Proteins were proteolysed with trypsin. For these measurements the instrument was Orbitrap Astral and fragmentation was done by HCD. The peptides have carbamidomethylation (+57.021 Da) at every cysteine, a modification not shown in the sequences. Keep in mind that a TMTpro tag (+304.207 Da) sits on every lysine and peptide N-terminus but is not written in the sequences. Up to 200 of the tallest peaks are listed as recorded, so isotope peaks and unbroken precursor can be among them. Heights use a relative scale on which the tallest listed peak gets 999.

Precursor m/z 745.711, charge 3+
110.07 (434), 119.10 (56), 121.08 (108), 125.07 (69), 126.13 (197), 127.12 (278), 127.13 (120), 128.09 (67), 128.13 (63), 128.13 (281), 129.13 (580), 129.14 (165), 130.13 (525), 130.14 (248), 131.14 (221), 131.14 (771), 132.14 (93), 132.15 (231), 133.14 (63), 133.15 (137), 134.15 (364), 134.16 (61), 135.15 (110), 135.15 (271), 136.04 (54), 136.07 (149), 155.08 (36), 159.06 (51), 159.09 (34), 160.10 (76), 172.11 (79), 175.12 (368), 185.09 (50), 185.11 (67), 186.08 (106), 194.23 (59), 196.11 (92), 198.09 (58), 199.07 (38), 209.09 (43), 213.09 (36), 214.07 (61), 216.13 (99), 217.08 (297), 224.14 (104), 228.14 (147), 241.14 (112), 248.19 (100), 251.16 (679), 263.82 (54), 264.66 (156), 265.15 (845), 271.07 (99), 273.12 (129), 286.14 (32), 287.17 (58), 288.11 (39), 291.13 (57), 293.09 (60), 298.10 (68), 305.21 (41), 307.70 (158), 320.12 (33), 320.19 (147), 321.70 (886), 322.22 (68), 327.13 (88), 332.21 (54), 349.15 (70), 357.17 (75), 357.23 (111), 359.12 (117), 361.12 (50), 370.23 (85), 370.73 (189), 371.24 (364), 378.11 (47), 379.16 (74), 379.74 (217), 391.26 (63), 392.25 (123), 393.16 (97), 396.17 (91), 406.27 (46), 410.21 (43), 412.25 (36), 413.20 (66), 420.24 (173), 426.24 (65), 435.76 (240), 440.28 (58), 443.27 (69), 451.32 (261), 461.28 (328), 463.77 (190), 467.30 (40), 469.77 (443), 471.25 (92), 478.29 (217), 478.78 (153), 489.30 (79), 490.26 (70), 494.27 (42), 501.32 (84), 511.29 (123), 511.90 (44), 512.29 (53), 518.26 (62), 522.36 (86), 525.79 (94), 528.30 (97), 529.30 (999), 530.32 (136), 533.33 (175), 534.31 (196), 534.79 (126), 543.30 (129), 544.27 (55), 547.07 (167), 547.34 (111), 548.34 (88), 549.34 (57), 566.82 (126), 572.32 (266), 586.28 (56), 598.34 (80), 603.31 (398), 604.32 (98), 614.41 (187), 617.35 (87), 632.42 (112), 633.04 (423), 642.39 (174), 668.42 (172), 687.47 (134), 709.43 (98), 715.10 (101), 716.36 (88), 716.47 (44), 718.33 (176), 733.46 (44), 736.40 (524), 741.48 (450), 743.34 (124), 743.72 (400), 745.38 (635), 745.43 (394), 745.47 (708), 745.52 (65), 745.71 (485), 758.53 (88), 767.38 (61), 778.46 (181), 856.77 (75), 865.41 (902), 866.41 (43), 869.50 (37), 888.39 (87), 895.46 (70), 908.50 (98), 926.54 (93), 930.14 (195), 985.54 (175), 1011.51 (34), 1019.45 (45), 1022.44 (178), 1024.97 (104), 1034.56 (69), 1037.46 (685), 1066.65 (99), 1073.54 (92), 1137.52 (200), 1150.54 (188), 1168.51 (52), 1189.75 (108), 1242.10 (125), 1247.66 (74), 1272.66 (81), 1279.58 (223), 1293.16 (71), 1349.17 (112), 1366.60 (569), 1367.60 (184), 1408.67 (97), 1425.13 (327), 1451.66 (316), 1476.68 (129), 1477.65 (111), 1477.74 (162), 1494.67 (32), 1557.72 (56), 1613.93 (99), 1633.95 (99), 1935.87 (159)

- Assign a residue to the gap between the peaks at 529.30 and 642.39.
  Gap of 113.09 observed, consistent with residue mass 113.08 for leucine or isoleucine (L/I).

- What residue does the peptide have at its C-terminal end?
  Arginine [R].

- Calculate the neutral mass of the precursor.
  Applying (m/z − 1.00728) × 3 yields 2234.111 Da.

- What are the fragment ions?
  175.12 [y1] | 603.31 [y5] | 718.33 [y6] | 865.41 [y7] | 1037.46 [y9] | 1150.54 [y10] | 1279.58 [y11] | 1366.60 [y12] | 1494.67 [y13] | 392.25 [b1] | 529.30 [b2] | 265.15 [b2++] | 642.39 [b3] | 321.70 [b3++] | 371.24 [b4++] | 869.50 [b5] | 478.78 [b6++] | 543.30 [b7++] | 273.12 [y2-NH3] | 586.28 [y5-NH3] | 1019.45 [y9-H2O] | 1476.68 [y13-H2O] | 1477.65 [y13-NH3] | 511.29 [b2-H2O] | 469.77 [b6-H2O++] | 534.79 [b7-NH3++] | 745.71 [p+++] | 199.07 [int SE-H2O] | 217.08 [int SE] | 228.14 [int VQ] | 286.14 [int IGD] | 320.12 [int GDF] | 110.07 [H immonium] | 305.21 [tag ion] | 126.13 [reporter] | 127.12 [reporter] | 127.13 [reporter] | 128.13 [reporter] | 128.13 [reporter] | 129.13 [reporter] | 129.14 [reporter] | 130.13 [reporter] | 130.14 [reporter] | 131.14 [reporter] | 131.14 [reporter] | 132.14 [reporter] | 132.15 [reporter] | 133.14 [reporter] | 133.15 [reporter] | 134.15 [reporter] | 134.16 [reporter] | 135.15 [reporter] | 135.15 [reporter] | 866.41 [y7 isotope] | 1367.60 [y12 isotope]

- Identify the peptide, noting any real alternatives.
  SHIVQSEIGDFDEALDR
Confidence: 0.99
Could also be: -

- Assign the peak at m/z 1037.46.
  m/z 1037.46 is labelled y9, which refers to the last 9 residues (GDFDEALDR), charge 1+.

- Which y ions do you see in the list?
  y1, y5, y6, y7, y9, y10, y11, y12 and y13.

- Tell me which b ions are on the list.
  b1, b2, b3, b4, b5, b6 and b7.